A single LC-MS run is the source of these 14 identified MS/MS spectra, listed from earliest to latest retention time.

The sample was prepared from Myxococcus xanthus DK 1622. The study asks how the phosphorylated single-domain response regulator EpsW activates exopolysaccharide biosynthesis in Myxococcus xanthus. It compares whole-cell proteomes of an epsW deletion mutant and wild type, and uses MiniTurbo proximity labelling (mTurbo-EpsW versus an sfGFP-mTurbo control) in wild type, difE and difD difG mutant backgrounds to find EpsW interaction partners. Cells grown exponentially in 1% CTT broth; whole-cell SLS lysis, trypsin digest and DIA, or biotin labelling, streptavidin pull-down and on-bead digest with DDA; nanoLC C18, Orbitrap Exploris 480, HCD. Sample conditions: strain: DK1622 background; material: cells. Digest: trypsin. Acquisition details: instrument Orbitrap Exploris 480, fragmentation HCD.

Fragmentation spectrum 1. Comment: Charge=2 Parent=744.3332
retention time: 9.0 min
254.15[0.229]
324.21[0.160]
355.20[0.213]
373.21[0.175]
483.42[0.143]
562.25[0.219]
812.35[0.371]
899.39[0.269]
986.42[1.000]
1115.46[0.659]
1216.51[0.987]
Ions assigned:
mz,ion
986.42,y9
1216.51,y11
1115.46,y10
812.35,y7
899.39,y8
254.15,b3-H2O
562.25,y5
355.20,b4-H2O
373.21,b4
Possible sequences:
1) ATVTESSSYSQGDR (90%)
Modified residues: none; Residues whose order the peaks leave open: A1-V3, S8-Y9, S10-R14

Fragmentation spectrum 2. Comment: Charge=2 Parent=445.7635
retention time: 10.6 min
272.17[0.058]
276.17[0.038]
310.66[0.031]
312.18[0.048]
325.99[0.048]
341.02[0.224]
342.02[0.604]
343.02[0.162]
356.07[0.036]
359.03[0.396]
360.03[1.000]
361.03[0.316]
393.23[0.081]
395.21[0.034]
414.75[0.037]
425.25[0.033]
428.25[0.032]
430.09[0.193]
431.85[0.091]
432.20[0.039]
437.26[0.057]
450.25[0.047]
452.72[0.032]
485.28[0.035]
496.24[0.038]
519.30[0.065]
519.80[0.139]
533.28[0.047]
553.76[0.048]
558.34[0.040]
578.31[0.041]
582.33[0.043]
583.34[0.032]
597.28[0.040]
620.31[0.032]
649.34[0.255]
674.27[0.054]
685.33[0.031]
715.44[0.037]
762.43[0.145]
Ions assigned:
mz,ion
649.34,y6
762.43,y7
437.26,parent-NH3^2+
450.25,y4
578.31,y5
276.17,b6-H2O^2+
Possible sequences:
1) KLAQAGFR (90%)
Modified residues: none; Residues whose order the peaks leave open: A5-R8

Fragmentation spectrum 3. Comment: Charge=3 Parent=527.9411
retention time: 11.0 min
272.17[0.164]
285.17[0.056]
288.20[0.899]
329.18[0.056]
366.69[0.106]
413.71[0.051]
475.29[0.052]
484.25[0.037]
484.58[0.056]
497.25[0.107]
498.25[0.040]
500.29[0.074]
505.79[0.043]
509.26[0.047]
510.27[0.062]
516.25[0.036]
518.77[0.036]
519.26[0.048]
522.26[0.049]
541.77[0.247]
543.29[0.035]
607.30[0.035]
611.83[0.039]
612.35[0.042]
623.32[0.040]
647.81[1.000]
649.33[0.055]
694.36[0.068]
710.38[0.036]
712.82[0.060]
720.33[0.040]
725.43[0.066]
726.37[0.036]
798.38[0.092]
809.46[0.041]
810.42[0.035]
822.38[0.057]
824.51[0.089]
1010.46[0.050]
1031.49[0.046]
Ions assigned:
mz,ion
647.81,b12^2+
288.20,y2
541.77,b10^2+
497.25,b5
500.29,y4
285.17,b3
649.33,y11^2+
522.26,parent-NH3^3+
484.25,b9^2+
543.29,y9^2+
Possible sequences:
1) GARPDVNTRDPDIR (90%)
Modified residues: none; Residues whose order the peaks leave open: G1-R3, P4-D5, V6-R9, P11-D12, I13-R14

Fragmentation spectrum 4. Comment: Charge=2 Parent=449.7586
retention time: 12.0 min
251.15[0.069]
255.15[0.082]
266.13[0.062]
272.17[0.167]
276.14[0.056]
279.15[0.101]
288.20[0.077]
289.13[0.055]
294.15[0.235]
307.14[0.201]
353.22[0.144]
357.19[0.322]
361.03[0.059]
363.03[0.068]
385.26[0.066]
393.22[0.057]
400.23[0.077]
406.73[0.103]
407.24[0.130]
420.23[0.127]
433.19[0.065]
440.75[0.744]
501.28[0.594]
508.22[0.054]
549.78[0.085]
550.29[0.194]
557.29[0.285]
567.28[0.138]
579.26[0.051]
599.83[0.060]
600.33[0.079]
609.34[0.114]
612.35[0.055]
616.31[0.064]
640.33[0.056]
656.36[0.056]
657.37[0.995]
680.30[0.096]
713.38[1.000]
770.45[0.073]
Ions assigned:
mz,ion
657.37,y6
440.75,parent-H2O^2+
501.28,y4
272.17,y2
609.34,b6-H2O
255.15,y2-NH3
400.23,y3
770.45,y7
640.33,y6-NH3
Possible sequences:
1) QIGVTQPR (99%)
Modified residues: none; Residues whose order the peaks leave open: G3-V4, P7-R8

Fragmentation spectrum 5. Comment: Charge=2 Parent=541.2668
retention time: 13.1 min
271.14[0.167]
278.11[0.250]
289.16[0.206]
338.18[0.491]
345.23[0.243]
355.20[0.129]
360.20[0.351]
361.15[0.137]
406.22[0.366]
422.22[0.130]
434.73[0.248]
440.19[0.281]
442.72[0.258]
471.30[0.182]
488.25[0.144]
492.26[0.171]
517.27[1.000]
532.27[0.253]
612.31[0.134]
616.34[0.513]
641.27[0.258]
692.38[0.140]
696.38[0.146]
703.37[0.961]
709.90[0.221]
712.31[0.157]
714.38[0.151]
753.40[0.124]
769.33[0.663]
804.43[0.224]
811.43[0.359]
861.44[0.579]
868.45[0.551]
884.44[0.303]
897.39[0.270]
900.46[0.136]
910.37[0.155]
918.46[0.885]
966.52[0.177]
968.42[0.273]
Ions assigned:
mz,ion
517.27,y5
703.37,y7
918.46,y10
861.44,y9
616.34,y6
278.11,b3
345.23,y3
804.43,y8
361.15,b4-H2O
900.46,y10-H2O
422.22,y9-H2O^2+
Possible sequences:
1) YGGTSVGDVAR (99%)
Modified residues: none; Residues whose order the peaks leave open: G7-D8, V9-R11

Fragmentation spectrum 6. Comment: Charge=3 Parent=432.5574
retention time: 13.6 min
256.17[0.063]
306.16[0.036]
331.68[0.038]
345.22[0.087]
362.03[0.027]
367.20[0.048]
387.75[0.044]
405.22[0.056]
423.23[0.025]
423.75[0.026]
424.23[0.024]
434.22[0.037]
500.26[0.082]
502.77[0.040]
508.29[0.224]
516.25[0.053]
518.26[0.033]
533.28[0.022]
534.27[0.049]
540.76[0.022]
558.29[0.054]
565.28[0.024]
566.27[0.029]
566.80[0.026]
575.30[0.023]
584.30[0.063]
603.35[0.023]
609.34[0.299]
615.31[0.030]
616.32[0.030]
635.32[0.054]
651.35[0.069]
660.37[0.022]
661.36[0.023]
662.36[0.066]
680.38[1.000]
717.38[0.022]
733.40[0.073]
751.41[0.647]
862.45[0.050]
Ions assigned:
mz,ion
500.26,y9^2+
584.30,y11^2+
405.22,y3
635.32,y5
516.25,y4-H2O
862.45,y8
534.27,y4
434.22,b5
306.16,y2
575.30,y11-H2O^2+
Possible sequences:
1) GAPAHGAVTEVMR (90%)
Modified residues: none; Residues whose order the peaks leave open: G1-A2, P3-A4, G6-V8, M12-R13
Likely interfering peptide: IAATYVAR [z=2] - b3 256.17, y3 345.22, y4 508.29, y5 609.34, y6 680.38, y7 751.41

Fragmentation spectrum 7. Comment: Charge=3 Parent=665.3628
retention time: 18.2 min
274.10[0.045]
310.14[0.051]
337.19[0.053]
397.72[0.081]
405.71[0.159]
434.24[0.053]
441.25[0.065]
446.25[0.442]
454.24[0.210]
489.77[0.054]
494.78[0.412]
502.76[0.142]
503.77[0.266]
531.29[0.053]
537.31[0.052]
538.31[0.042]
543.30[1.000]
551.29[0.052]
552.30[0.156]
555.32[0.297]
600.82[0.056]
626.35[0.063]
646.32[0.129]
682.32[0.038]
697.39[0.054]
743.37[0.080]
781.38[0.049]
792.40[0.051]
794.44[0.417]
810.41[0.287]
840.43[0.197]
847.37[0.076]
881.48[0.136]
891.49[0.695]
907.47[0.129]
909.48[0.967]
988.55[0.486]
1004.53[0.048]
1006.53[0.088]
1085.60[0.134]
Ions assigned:
mz,ion
543.30,y11^2+
909.48,b9
891.49,y9
988.55,y10
446.25,y9^2+
794.44,y8
494.78,y10^2+
555.32,y5
810.41,b8
503.77,b10^2+
405.71,b8^2+
552.30,b11^2+
881.48,a9
1085.60,y11
1006.53,b10
397.72,y8^2+
626.35,y6
600.82,b12^2+
697.39,y7
434.24,int(PPPAA)
531.29,int(PPPPAA)
537.31,b5
792.40,b8-H2O
310.14,int(PPD)
274.10,int(TGD)
Possible sequences:
1) KHASLTGDVPPPPAAPPDVK (99%)
Modified residues: none; Residues whose order the peaks leave open: K1-L5, T6-D8, P16-K20

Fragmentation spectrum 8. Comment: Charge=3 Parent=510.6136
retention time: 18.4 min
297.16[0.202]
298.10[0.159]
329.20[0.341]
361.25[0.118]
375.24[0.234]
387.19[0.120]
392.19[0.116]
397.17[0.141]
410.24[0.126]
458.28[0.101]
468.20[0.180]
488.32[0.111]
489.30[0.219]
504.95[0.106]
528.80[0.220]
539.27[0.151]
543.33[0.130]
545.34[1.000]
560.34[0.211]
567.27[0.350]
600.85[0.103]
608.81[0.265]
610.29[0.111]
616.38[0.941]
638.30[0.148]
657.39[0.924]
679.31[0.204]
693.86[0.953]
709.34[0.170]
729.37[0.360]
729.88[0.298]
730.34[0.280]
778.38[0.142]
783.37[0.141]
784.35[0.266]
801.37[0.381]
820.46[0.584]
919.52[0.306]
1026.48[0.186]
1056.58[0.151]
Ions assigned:
mz,ion
545.34,y5
616.38,y6
801.37,b8
784.35,b8-NH3
375.24,y3
783.37,b8-H2O
392.19,b8-H2O^2+
488.32,y4
Possible sequences:
1) QATKDAGEIAGLTVR (90%)
Modified residues: none; Residues whose order the peaks leave open: Q1-E8, T13-R15
Likely interfering peptide: AAGLC(cam)HVYPAGAITK [z=3] - y3 361.25, y5 489.30, y6 560.34, y7 657.39, b7 709.34, y8 820.46, y9 919.52, y10 1056.58

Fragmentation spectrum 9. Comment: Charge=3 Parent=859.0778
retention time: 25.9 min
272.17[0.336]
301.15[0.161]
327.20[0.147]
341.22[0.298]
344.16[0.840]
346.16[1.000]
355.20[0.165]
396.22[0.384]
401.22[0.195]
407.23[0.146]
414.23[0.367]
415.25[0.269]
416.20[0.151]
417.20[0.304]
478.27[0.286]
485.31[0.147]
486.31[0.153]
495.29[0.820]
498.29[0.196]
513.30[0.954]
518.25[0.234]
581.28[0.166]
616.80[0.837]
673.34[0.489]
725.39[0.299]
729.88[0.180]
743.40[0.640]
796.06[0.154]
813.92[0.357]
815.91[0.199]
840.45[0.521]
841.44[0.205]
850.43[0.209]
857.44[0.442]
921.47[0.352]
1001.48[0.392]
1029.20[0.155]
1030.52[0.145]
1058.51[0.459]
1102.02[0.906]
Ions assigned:
mz,ion
1102.02,y20^2+
1058.51,y19^2+
857.44,y16^2+
1001.48,y18^2+
813.92,y15^2+
921.47,y17^2+
272.17,y2
498.29,y8^2+
401.22,y3
355.20,b4-H2O
Possible sequences:
1) ATSISNC(cam)QSGTMVGDALRLPDEPR (90%)
Modified residues: carbamidomethylation on C7; Residues whose order the peaks leave open: A1-I4, G10-A16, L17-D21, P23-R24

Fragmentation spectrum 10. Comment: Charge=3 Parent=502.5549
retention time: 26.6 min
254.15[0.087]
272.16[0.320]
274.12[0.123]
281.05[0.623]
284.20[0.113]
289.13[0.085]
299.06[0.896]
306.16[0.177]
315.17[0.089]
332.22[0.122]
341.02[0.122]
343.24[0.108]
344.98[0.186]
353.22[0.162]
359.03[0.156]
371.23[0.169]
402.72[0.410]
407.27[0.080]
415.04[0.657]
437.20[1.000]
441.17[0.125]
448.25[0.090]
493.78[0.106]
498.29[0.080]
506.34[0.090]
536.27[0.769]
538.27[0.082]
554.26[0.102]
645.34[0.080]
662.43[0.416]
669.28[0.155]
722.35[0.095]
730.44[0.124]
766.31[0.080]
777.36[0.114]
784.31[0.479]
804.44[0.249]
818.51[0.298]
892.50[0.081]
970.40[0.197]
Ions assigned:
mz,ion
437.20,y3
536.27,y4
784.31,b7
970.40,b8
306.16,y2
669.28,b6
441.17,b4
554.26,b5
722.35,y5
289.13,y2-NH3
Possible sequences:
1) THSDLDDWVMMR (99%)
Modified residues: none; Residues whose order the peaks leave open: T1-D4, M11-R12

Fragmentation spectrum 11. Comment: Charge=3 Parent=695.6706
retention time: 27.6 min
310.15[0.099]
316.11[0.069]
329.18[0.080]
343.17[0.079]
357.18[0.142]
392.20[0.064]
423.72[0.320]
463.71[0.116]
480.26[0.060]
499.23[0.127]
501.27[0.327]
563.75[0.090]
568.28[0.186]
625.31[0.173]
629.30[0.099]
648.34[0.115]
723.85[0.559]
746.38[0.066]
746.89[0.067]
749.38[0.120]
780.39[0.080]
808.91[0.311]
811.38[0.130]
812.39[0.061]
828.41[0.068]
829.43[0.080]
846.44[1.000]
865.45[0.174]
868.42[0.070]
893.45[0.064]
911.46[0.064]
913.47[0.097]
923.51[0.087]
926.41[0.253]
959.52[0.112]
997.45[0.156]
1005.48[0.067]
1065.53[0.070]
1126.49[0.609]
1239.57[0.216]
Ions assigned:
mz,ion
846.44,y8
1126.49,b10
501.27,y5
423.72,y8^2+
926.41,b8
1239.57,b11
568.28,b5
625.31,b6
997.45,b9
811.38,b7
499.23,b9^2+
749.38,y7
463.71,b8^2+
648.34,y6
959.52,y9
629.30,y12-NH3^2+
563.75,b10^2+
343.17,b3
316.11,int(DAE)
480.26,y9^2+
Possible sequences:
1) RDAPQGWDAELPTFPADAK (99%)
Modified residues: none; Residues whose order the peaks leave open: R1-A3, P4-Q5, P15-K19

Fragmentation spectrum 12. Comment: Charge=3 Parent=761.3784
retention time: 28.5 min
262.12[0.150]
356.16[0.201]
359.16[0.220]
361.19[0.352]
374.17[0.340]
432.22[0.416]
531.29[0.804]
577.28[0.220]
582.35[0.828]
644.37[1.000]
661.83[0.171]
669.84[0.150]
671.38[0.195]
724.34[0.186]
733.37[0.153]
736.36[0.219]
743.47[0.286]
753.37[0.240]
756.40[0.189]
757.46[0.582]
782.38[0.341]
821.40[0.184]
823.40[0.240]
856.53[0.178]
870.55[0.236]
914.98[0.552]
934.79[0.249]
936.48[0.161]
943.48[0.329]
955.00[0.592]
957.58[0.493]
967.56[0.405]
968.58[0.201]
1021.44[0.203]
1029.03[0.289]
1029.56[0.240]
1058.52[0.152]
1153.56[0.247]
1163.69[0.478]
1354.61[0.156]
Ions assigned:
mz,ion
644.37,y6
531.29,y5
955.00,y19^2+
757.46,y7
957.58,y9
432.22,y4
361.19,y3
374.17,b4
870.55,y8
356.16,b4-H2O
Possible sequences:
1) ASSQPPSDSPADNASLLLVAGER (90%)
Modified residues: none; Residues whose order the peaks leave open: A1-Q4, P5-A14, G21-R23

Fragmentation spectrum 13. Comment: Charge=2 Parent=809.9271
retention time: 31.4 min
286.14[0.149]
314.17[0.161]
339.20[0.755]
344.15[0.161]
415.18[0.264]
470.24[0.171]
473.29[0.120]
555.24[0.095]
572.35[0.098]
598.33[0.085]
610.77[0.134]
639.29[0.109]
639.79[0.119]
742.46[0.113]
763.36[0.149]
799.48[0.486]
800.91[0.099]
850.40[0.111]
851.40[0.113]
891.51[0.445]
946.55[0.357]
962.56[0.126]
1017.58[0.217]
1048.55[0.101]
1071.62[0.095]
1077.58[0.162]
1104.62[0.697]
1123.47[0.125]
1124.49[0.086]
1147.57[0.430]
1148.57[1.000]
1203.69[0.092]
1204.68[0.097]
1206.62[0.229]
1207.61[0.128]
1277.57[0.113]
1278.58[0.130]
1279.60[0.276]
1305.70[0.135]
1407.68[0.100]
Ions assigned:
mz,ion
891.51,y7
1206.62,y10
1077.58,y9
314.17,b3
1305.70,y11
962.56,y8
639.29,b6-H2O
800.91,parent-H2O^2+
598.33,y4
Possible sequences:
1) LAEVEDAPPVLFYR (90%)
Modified residues: none; Residues whose order the peaks leave open: L1-E3, P8-V10, L11-R14
Likely interfering peptide: AVDEVSAFGGIVALNR [z=2] - b4 415.18, y4 473.29, y5 572.35, y7 742.46, y8 799.48, y9 946.55, y10 1017.58, y11 1104.62, y12 1203.69

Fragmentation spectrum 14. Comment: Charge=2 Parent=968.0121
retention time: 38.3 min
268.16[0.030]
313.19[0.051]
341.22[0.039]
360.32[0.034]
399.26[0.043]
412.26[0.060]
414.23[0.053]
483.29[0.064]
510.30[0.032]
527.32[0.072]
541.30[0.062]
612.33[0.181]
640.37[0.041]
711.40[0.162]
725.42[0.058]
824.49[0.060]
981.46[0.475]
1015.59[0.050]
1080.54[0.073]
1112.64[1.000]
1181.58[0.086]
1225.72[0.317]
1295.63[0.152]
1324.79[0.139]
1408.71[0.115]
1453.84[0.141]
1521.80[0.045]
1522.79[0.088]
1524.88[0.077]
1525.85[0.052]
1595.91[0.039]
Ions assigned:
mz,ion
981.46,y8
1295.63,y11
1408.71,y12
1181.58,y10
1080.54,y9
527.32,b5
414.23,b4
313.19,int(ALQ)
1521.80,y13
510.30,b5-NH3
268.16,b3-H2O
Possible sequences:
1) TALQLLNTVPAMSWYAR (90%)
Modified residues: none; Residues whose order the peaks leave open: T1-Q4, P10-R17
Likely interfering peptide: GLVAAAEVLPGSVSLGNLIR [z=2] - b4 341.22, b5 412.26, b9 824.49, y10 1015.59, y11 1112.64, y14 1453.84, y15 1524.88